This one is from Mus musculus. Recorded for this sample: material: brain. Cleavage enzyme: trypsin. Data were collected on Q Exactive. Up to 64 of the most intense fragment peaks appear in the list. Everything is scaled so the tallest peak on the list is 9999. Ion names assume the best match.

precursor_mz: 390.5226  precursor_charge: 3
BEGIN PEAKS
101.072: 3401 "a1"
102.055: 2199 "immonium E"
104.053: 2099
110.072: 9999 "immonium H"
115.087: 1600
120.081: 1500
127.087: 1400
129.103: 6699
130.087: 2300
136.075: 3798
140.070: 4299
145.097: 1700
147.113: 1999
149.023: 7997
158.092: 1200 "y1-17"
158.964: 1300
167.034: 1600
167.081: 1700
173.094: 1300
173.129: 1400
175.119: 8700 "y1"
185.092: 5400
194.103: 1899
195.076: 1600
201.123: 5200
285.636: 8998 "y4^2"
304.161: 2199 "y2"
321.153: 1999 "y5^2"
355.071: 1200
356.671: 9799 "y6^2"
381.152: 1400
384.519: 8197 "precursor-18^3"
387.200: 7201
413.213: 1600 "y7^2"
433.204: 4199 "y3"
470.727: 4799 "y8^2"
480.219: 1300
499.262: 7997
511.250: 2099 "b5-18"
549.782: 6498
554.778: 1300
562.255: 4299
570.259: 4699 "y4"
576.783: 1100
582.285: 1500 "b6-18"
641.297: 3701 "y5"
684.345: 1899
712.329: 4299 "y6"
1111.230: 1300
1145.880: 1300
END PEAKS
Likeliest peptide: QTDLAAHEER (near certain)
Modified residues: none; Formula: C47H76N16O19; Precursor mass error: -1.1 ppm; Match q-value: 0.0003; Cleavage: one end was not made by the enzyme; Residues whose order the peaks leave open: Q1-T2